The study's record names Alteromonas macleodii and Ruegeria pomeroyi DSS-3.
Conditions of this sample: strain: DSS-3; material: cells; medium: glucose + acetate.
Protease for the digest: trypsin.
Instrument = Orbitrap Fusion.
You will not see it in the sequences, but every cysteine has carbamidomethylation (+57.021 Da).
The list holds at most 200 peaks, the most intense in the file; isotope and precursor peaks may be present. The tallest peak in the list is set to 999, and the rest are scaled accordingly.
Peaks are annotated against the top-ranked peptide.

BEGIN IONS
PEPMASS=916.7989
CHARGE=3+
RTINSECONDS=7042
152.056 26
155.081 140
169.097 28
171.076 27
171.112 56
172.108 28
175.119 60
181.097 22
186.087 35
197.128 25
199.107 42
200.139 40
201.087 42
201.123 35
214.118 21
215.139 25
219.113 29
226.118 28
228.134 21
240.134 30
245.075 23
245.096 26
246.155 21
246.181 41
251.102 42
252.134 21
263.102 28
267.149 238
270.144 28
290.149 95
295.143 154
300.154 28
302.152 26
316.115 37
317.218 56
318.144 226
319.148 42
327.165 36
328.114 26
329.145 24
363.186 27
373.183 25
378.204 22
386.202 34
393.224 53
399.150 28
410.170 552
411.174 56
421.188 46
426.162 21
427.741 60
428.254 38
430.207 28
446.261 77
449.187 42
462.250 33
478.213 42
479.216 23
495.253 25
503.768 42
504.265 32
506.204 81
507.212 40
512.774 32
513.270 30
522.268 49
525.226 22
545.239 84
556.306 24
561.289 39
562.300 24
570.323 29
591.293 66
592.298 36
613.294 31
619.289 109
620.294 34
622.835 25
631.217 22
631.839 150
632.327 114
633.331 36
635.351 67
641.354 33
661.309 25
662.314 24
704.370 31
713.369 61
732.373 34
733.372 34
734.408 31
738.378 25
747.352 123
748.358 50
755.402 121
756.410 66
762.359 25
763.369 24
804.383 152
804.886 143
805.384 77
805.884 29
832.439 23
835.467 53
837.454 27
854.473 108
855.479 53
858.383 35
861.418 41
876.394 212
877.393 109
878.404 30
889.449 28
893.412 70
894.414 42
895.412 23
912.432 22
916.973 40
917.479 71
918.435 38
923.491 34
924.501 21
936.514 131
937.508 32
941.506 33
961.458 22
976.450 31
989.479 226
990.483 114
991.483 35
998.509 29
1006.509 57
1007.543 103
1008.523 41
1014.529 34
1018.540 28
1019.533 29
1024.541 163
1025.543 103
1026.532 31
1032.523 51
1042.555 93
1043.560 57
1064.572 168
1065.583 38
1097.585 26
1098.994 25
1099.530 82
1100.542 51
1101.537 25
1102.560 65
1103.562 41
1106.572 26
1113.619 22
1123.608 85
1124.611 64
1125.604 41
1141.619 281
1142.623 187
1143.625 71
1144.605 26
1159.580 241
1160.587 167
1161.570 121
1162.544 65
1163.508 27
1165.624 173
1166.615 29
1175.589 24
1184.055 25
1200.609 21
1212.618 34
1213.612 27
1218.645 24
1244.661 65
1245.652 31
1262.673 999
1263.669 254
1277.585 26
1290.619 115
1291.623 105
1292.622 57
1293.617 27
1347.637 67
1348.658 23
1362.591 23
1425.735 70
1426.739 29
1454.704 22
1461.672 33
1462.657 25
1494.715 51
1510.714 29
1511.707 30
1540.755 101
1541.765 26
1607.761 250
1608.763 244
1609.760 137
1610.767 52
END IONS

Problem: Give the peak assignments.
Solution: [(246.181, "y2 +VK"), (317.218, "y3 +A"), (446.261, "y4 +E"), (561.289, "y5 +D"), (632.327, "y6 +A"), (747.352, "y7 +D"), (876.394, "y8 +E"), (989.479, "y9 +I"), (1102.560, "y10 +L"), (1159.580, "y11 +G"), (1290.619, "y12 +M"), (1510.714, "y14 +GY"), (1607.761, "y15 +P"), (804.383, "y15++"), (570.323, "b5"), (641.354, "b6 +A"), (755.402, "b7 +N"), (378.204, "b7++"), (854.473, "b8 +V"), (427.741, "b8++"), (941.506, "b9 +S"), (1042.555, "b10 +T"), (1141.619, "b11 +V"), (428.254, "y4-H2O"), (858.383, "y8-H2O"), (738.378, "b7-NH3"), (837.454, "b8-NH3"), (923.491, "b9-H2O"), (462.250, "b9-H2O++"), (1024.541, "b10-H2O"), (512.774, "b10-H2O++"), (1123.608, "b11-H2O"), (1113.619, "a11"), (300.154, "int EAV"), (302.152, "int MGL"), (316.115, "int EDA"), (318.144, "int PGY"), (329.145, "int AQE"), (449.187, "int PGYM"), (506.204, "int PGYMG"), (619.289, "int PGYMGL"), (319.148, "int PGY isotope"), (507.212, "int PGYMG isotope"), (620.294, "int PGYMGL isotope"), (633.331, "y6 isotope"), (748.358, "y7 isotope"), (756.410, "b7 isotope"), (804.886, "y15++ isotope"), (805.384, "y15++ 2nd isotope"), (805.884, "y15++ 3rd isotope"), (855.479, "b8 isotope"), (877.393, "y8 isotope"), (878.404, "y8 2nd isotope"), (924.501, "b9-H2O isotope"), (990.483, "y9 isotope"), (991.483, "y9 2nd isotope"), (1025.543, "b10-H2O isotope"), (1043.560, "b10 isotope"), (1103.562, "y10 isotope"), (1124.611, "b11-H2O isotope"), (1142.623, "b11 isotope"), (1143.625, "b11 2nd isotope"), (1160.587, "y11 isotope"), (1291.623, "y12 isotope"), (1292.622, "y12 2nd isotope"), (1293.617, "y12 3rd isotope"), (1511.707, "y14 isotope"), (1608.763, "y15 isotope"), (1609.760, "y15 2nd isotope"), (1610.767, "y15 3rd isotope")]

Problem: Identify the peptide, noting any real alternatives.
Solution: {"KIAQEANVSTVPGYMGLIEDADEAVK": "99%"}

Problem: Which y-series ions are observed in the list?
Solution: y2, y3, y4, y5, y6, y7, y8, y9, y10, y11, y12, y14 and y15.